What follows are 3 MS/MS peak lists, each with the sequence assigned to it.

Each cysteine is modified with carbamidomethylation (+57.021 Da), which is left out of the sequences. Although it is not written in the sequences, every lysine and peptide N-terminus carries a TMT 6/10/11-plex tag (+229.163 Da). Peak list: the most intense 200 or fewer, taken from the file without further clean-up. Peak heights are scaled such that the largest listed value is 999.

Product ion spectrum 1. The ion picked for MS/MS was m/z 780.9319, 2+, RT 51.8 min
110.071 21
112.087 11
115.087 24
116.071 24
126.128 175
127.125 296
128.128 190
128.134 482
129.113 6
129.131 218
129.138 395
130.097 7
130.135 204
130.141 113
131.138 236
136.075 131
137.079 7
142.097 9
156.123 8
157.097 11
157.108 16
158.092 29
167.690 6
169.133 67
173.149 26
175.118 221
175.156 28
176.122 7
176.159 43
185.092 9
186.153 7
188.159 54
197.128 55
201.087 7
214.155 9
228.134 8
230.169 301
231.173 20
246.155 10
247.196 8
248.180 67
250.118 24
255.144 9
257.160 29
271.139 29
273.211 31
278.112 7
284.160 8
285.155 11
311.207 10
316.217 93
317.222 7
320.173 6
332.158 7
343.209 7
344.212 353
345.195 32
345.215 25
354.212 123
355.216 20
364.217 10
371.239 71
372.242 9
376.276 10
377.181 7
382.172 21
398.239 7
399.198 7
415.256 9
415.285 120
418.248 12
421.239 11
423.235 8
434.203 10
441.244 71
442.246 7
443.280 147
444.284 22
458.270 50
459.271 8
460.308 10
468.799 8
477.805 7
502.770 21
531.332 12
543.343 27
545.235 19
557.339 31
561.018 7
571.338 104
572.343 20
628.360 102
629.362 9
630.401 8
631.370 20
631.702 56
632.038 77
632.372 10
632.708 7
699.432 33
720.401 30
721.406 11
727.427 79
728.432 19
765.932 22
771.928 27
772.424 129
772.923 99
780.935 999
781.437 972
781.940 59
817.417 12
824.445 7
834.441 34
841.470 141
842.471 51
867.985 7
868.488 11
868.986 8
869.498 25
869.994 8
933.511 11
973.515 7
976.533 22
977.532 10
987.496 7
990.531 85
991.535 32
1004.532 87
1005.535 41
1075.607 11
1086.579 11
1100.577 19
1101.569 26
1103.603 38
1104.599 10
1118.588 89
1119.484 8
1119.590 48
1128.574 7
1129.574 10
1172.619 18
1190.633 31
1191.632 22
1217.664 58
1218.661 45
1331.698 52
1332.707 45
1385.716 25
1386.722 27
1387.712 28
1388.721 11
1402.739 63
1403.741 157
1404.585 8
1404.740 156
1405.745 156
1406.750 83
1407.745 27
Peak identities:
| m/z | ion |
|---|---|
| 175.118 | y1 +R |
| 371.239 | y3 +PV |
| 458.270 | y4 +S |
| 557.339 | y5 +V |
| 720.401 | y6 +Y |
| 834.441 | y7 +N |
| 933.511 | y8 +V |
| 990.531 | y9 +G |
| 1118.588 | y10 +Q |
| 1217.664 | y11 +V |
| 344.212 | b1 +N |
| 443.280 | b2 +V |
| 571.338 | b3 +Q |
| 628.360 | b4 +G |
| 727.427 | b5 +V |
| 841.470 | b6 +N |
| 1004.532 | b7 +Y |
| 1103.603 | b8 +V |
| 1190.633 | b9 +S |
| 157.108 | y1-H2O |
| 158.092 | y1-NH3 |
| 257.160 | y2-NH3 |
| 354.212 | y3-NH3 |
| 441.244 | y4-NH3 |
| 817.417 | y7-NH3 |
| 973.515 | y9-NH3 |
| 1100.577 | y10-H2O |
| 1101.569 | y10-NH3 |
| 824.445 | b6-NH3 |
| 1086.579 | b8-NH3 |
| 1172.619 | b9-H2O |
| 316.217 | a1 |
| 415.285 | a2 |
| 543.343 | a3 |
| 699.432 | a5 |
| 976.533 | a7 |
| 1075.607 | a8 |
| 771.928 | p-H2O^2 |
| 772.424 | p-NH3^2 |
| 780.935 | p^2 |
| 157.097 | internal GV |
| 169.133 | internal PV-CO |
| 185.092 | internal SP |
| 197.128 | internal PV |
| 228.134 | internal VQ |
| 250.118 | internal NY-CO |
| 271.139 | internal GVN |
| 278.112 | internal NY |
| 284.160 | internal VSP |
| 285.155 | internal VQG |
| 377.181 | internal VNY |
| 399.198 | internal QGVN |
| 434.203 | internal GVNY |
| 112.087 | Imm-R-NH3 |
| 129.113 | Imm-R |
| 136.075 | Imm-Y |
| 230.169 | tag ion |
| 126.128 | tag reporter |
| 127.125 | tag reporter |
| 128.128 | tag reporter |
| 128.134 | tag reporter |
| 129.131 | tag reporter |
| 129.138 | tag reporter |
| 130.135 | tag reporter |
| 130.141 | tag reporter |
| 131.138 | tag reporter |
| 137.079 | Imm-Y M+1 |
| 176.122 | y1 M+1 |
| 231.173 | tag ion M+1 |
| 317.222 | a1 M+1 |
| 345.215 | b1 M+1 |
| 355.216 | y3-NH3 M+1 |
| 372.242 | y3 M+1 |
| 442.246 | y4-NH3 M+1 |
| 444.284 | b2 M+1 |
| 459.271 | y4 M+1 |
| 572.343 | b3 M+1 |
| 629.362 | b4 M+1 |
| 721.406 | y6 M+1 |
| 728.432 | b5 M+1 |
| 772.923 | p-NH3^2 M+1 |
| 781.437 | p^2 M+1 |
| 781.940 | p^2 M+2 |
| 842.471 | b6 M+1 |
| 977.532 | a7 M+1 |
| 991.535 | y9 M+1 |
| 1005.535 | b7 M+1 |
| 1104.599 | b8 M+1 |
| 1119.590 | y10 M+1 |
| 1191.632 | b9 M+1 |
| 1218.661 | y11 M+1 |
Candidate: NVQGVNYVSPVR [99%]
PTMs: only the fixed ones

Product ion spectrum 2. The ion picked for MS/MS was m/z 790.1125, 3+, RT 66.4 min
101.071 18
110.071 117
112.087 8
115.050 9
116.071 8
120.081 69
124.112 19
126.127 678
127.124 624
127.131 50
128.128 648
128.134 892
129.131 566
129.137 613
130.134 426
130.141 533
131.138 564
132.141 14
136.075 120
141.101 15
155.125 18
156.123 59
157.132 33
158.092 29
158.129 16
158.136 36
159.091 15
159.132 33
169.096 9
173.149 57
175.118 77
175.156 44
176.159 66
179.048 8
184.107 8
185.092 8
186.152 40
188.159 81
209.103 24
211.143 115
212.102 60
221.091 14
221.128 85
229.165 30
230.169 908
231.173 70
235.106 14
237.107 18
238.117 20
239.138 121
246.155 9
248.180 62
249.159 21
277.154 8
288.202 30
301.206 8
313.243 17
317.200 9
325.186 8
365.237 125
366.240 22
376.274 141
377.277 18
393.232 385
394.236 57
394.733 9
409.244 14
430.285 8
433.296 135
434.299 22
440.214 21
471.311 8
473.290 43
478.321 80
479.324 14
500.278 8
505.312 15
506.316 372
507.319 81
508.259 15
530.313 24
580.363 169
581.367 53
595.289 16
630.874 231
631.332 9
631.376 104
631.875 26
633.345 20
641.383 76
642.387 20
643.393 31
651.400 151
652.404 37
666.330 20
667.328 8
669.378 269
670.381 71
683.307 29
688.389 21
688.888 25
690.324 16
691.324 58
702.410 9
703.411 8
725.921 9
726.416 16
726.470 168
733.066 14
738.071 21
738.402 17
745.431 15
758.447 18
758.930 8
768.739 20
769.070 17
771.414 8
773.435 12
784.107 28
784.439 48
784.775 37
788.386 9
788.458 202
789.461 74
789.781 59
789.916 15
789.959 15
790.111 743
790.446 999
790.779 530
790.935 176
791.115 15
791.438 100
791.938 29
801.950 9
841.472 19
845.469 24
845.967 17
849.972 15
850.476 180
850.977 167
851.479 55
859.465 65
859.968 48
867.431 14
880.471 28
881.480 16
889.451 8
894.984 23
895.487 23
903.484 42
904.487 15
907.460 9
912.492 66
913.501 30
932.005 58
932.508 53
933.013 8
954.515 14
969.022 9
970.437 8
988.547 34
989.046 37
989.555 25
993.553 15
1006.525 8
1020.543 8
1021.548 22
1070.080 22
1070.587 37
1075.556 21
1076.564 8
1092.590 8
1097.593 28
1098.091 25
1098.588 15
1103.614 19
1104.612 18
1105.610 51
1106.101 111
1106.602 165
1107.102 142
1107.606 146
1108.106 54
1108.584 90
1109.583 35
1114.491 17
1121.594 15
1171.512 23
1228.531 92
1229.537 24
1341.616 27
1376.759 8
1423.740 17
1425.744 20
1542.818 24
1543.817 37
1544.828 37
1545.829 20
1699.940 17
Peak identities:
| m/z | ion |
|---|---|
| 376.274 | y1 +K |
| 433.296 | y2 +G |
| 580.363 | y3 +F |
| 651.400 | y4 +A |
| 788.458 | y5 +H |
| 903.484 | y6 +D |
| 630.874 | y7^2 +K |
| 688.389 | y8^2 +D |
| 801.950 | y10^2 +NI |
| 1699.940 | y11 +P |
| 850.476 | y11^2 |
| 932.005 | y12^2 +Y |
| 988.547 | y13^2 +L |
| 393.232 | b1 +Y |
| 506.316 | b2 +L |
| 669.378 | b3 +Y |
| 880.471 | b5 +PN |
| 993.553 | b6 +I |
| 1108.584 | b7 +D |
| 859.465 | b10^2 +KDH |
| 894.984 | b11^2 +A |
| 841.472 | y11-H2O^2 |
| 365.237 | a1 |
| 478.321 | a2 |
| 641.383 | a3 |
| 784.107 | p-H2O^3 |
| 784.439 | p-NH3^3 |
| 790.111 | p^3 |
| 184.107 | internal PN-CO |
| 209.103 | internal HA |
| 212.102 | internal PN |
| 249.159 | internal LY-CO |
| 277.154 | internal LY |
| 325.186 | internal PNI |
| 440.214 | internal PNID |
| 473.290 | internal DK |
| 912.492 | internal PNIDKD |
| 110.071 | Imm-H |
| 120.081 | Imm-F |
| 136.075 | Imm-Y |
| 230.169 | tag ion |
| 126.127 | tag reporter |
| 127.124 | tag reporter |
| 127.131 | tag reporter |
| 128.128 | tag reporter |
| 128.134 | tag reporter |
| 129.131 | tag reporter |
| 129.137 | tag reporter |
| 130.134 | tag reporter |
| 130.141 | tag reporter |
| 131.138 | tag reporter |
| 132.141 | tag reporter M+1 |
| 231.173 | tag ion M+1 |
| 366.240 | a1 M+1 |
| 377.277 | y1 M+1 |
| 394.236 | b1 M+1 |
| 434.299 | y2 M+1 |
| 479.324 | a2 M+1 |
| 507.319 | b2 M+1 |
| 581.367 | y3 M+1 |
| 631.376 | y7^2 M+1 |
| 631.875 | y7^2 M+2 |
| 642.387 | a3 M+1 |
| 652.404 | y4 M+1 |
| 670.381 | b3 M+1 |
| 688.888 | y8^2 M+1 |
| 784.775 | p-NH3^3 M+1 |
| 789.461 | y5 M+1 |
| 790.446 | p^3 M+1 |
| 790.779 | p^3 M+2 |
| 791.115 | p^3 M+3 |
| 850.977 | y11^2 M+1 |
| 851.479 | y11^2 M+2 |
| 859.968 | b10^2 M+1 |
| 881.480 | b5 M+1 |
| 895.487 | b11^2 M+1 |
| 904.487 | y6 M+1 |
| 913.501 | internal PNIDKD M+1 |
| 932.508 | y12^2 M+1 |
| 933.013 | y12^2 M+2 |
| 989.046 | y13^2 M+1 |
| 989.555 | y13^2 M+2 |
| 1109.583 | b7 M+1 |
Candidate: YLYPNIDKDHAFGK [99%]
PTMs: only the fixed ones

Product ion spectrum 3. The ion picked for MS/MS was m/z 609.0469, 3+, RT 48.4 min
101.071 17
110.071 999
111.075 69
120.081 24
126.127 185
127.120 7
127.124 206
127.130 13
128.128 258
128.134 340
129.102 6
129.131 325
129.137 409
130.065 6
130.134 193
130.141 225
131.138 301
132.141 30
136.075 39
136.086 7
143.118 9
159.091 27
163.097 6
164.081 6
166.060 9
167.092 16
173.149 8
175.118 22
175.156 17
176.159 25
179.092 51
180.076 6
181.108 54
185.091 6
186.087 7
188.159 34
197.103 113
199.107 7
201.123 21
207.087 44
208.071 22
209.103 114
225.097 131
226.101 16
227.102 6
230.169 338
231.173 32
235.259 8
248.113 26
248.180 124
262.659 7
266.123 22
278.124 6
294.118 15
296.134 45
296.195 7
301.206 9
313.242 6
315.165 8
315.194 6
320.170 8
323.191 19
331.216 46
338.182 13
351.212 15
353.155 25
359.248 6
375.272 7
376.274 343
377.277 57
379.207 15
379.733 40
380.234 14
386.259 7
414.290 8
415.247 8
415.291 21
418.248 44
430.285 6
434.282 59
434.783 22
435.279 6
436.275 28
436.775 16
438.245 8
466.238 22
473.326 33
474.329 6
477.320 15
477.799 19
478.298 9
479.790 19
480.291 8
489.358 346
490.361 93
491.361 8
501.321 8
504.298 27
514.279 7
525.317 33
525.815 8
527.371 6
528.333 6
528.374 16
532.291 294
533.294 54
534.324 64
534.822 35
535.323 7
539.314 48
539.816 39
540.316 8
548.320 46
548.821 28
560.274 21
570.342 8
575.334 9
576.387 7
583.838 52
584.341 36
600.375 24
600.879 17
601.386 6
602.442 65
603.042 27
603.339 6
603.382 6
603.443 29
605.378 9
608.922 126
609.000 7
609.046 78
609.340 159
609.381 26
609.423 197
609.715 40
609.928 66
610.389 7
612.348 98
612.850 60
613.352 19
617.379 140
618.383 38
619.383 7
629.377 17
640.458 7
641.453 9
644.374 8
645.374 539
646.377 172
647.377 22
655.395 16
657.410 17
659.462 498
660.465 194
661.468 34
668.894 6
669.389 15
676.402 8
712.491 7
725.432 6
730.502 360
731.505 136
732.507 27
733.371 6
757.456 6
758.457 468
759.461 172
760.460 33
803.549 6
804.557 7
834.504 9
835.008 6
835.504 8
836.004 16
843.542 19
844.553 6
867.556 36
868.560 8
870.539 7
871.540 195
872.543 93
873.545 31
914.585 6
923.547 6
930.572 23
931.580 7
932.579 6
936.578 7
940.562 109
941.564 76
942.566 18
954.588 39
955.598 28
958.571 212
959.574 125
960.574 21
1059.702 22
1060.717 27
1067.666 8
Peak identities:
| m/z | ion |
|---|---|
| 376.274 | y1 +K |
| 489.358 | y2 +L |
| 602.442 | y3 +I |
| 659.462 | y4 +G |
| 730.502 | y5 +A |
| 867.556 | y6 +H |
| 434.282 | y6^2 |
| 954.588 | y7 +S |
| 477.799 | y7^2 |
| 1067.666 | y8 +L |
| 331.216 | b1 +T |
| 418.248 | b2 +S |
| 532.291 | b3 +N |
| 645.374 | b4 +L |
| 758.457 | b5 +L |
| 871.540 | b6 +L |
| 958.571 | b7 +S |
| 548.320 | b8^2 +H |
| 583.838 | b9^2 +A |
| 612.348 | b10^2 +G |
| 668.894 | b11^2 +I |
| 725.432 | b12^2 +L |
| 359.248 | y1-NH3 |
| 641.453 | y4-H2O |
| 936.578 | y7-H2O |
| 514.279 | b3-H2O |
| 940.562 | b7-H2O |
| 539.314 | b8-H2O^2 |
| 603.339 | b10-H2O^2 |
| 504.298 | a3 |
| 617.379 | a4 |
| 843.542 | a6 |
| 603.042 | p-H2O^3 |
| 609.046 | p^3 |
| 181.108 | internal HA-CO |
| 197.103 | internal SH-CO |
| 201.123 | internal LS |
| 207.087 | internal SH-H2O |
| 209.103 | internal HA |
| 225.097 | internal SH |
| 266.123 | internal HAG |
| 278.124 | internal SHA-H2O |
| 296.134 | internal SHA |
| 315.165 | internal SNL |
| 320.170 | internal LSH-H2O |
| 338.182 | internal LSH |
| 353.155 | internal SHAG |
| 379.207 | internal HAGI |
| 110.071 | Imm-H |
| 230.169 | tag ion |
| 126.127 | tag reporter |
| 127.120 | tag reporter |
| 127.124 | tag reporter |
| 127.130 | tag reporter |
| 128.128 | tag reporter |
| 128.134 | tag reporter |
| 129.131 | tag reporter |
| 129.137 | tag reporter |
| 130.134 | tag reporter |
| 130.141 | tag reporter |
| 131.138 | tag reporter |
| 111.075 | Imm-H M+1 |
| 132.141 | tag reporter M+1 |
| 226.101 | internal SH M+1 |
| 227.102 | internal SH M+2 |
| 231.173 | tag ion M+1 |
| 377.277 | y1 M+1 |
| 434.783 | y6^2 M+1 |
| 478.298 | y7^2 M+1 |
| 490.361 | y2 M+1 |
| 491.361 | y2 M+2 |
| 533.294 | b3 M+1 |
| 539.816 | b8-H2O^2 M+1 |
| 540.316 | b8-H2O^2 M+2 |
| 548.821 | b8^2 M+1 |
| 584.341 | b9^2 M+1 |
| 603.382 | p-H2O^3 M+1 |
| 609.381 | p^3 M+1 |
| 609.715 | p^3 M+2 |
| 612.850 | b10^2 M+1 |
| 613.352 | b10^2 M+2 |
| 618.383 | a4 M+1 |
| 619.383 | a4 M+2 |
| 646.377 | b4 M+1 |
| 647.377 | b4 M+2 |
| 660.465 | y4 M+1 |
| 661.468 | y4 M+2 |
| 731.505 | y5 M+1 |
| 732.507 | y5 M+2 |
| 759.461 | b5 M+1 |
| 760.460 | b5 M+2 |
| 844.553 | a6 M+1 |
| 868.560 | y6 M+1 |
| 872.543 | b6 M+1 |
| 873.545 | b6 M+2 |
| 941.564 | b7-H2O M+1 |
| 942.566 | b7-H2O M+2 |
| 955.598 | y7 M+1 |
| 959.574 | b7 M+1 |
| 960.574 | b7 M+2 |
Candidate: TSNLLLSHAGILK [99%]
PTMs: only the fixed ones

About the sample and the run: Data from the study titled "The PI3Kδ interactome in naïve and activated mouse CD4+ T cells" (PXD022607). The sample analysed here came from Mus musculus. The sample: material: CD4+ T cell blasts; extract: streptavidin affinity purification; mixed: p110δ-AviTag vs control pull-down, unstimulated vs TCR-stimulated. The protease here was trypsin. Recorded with HCD fragmentation (instrument: Q Exactive Plus).